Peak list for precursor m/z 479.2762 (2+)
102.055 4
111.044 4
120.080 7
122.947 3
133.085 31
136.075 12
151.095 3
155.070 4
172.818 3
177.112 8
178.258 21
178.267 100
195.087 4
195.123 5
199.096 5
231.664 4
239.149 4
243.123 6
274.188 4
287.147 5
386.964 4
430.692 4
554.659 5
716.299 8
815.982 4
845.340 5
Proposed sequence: TNLNQIVR
Reliability: tentative, 60%
Alternatives: none of these [tentative, 40%]
Measured neutral mass: 956.538 Da
Ion assignments: 274.188 = y2

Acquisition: Recorded for this sample: organism: Papio (baboon). Protease: trypsin. For these measurements the instrument was Orbitrap Fusion Lumos and fragmentation was done by HCD.